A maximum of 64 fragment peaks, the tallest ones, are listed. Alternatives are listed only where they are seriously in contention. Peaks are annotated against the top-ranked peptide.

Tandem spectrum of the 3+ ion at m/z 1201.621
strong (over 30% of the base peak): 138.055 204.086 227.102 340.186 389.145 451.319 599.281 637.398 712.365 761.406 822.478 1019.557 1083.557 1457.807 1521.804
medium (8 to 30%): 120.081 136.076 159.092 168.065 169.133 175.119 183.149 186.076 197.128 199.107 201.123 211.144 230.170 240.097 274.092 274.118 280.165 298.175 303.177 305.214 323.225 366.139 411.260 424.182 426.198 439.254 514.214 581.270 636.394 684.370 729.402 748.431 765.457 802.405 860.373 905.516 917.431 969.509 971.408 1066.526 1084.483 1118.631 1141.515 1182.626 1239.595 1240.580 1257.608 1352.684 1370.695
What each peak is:
451.319 → y1+ +K(+304.21)
637.398 → y2+ +W
765.457 → y3+ +Q
822.478 → y4+ +G
969.509 → y5+ +M(+15.99)
1083.557 → y6+ +N
1182.626 → y7+ +V
1521.804 → y10+ +PEL
761.406 → y10++
860.373 → b8+
1257.608 → b12+
1370.695 → b13+ +L
748.431 → y3-NH3+
905.516 → y5-CH4SO+
1019.557 → y6-CH4SO+
1066.526 → y6-NH3+
1118.631 → y7-CH4SO+
1457.807 → y10-CH4SO+
729.402 → y10-CH4SO++
426.198 → b4-H2O+
514.214 → b5-NH3+
971.408 → b9-NH3+
1084.483 → b10-NH3+
1141.515 → b11-NH3+
1239.595 → b12-H2O+
1240.580 → b12-NH3+
1352.684 → b13-H2O+
183.149 → LP-CO internal
199.107 → PE-CO internal
201.123 → SL internal
211.144 → LP internal
227.102 → PE internal
274.118 → SW internal
280.165 → PLS-H2O internal
298.175 → PLS internal
340.186 → IPE internal
389.145 → SWD internal
411.260 → LPLS internal
439.254 → PELV internal
599.281 → PLSWD internal
712.365 → PLSWDI internal
159.092 → immonium W
305.214 → intact tag
Proposed peptide: QDSLSSQNQLGVLPLSWDIPELVNM(+15.99)GQWK(+304.21)
Estimated confidence: 90%
Alternatives: none found
Backbone bonds with an ion: 11 of 28
Source protein: Complement C3 (C3, P01024)
Residues: 177-205
Organism: Homo sapiens
Neutral mass: 3601.841 Da
Stretches of unproven order: Q1-N8, Q9-V12, P14-I19, P20-L22

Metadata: Organism: Homo sapiens. Cleaved with trypsin. Spectra were acquired by HCD fragmentation; the instrument was Orbitrap Exploris 480.